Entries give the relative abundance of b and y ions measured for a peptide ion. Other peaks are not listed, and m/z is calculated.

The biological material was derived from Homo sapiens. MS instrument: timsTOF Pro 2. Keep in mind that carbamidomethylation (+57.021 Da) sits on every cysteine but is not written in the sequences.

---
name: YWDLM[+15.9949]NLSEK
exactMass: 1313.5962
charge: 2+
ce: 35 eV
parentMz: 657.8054
mz: [350.150, 590.314, 737.350, 850.434, 965.461]
y: [9486, 9125, 9706, 9999, 7372]
label: ["b2", "y5", "y6", "y7", "y8"]

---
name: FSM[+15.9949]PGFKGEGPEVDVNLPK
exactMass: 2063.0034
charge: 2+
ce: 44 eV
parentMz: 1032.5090
mz: [244.166, 357.250, 471.293, 570.361, 1010.552, 1196.616, 1253.637, 1381.732, 1494.657]
y: [9999, 7060, 4389, 3244, 4121, 3359, 6030, 3816, 2785]
label: ["y2", "y3", "y4", "y5", "y9", "y11", "y12", "y13", "b14"]

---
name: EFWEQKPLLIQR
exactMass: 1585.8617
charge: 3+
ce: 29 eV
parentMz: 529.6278
mz: [303.178, 370.245, 416.262, 529.346, 562.843, 642.430, 655.883, 739.482, 867.577, 995.636]
y: [6869, 5126, 4226, 6645, 7387, 4646, 9999, 2484, 7128, 4226]
label: ["y2", "y6++", "y3", "y4", "y9++", "y5", "y10++", "y6", "y7", "y8"]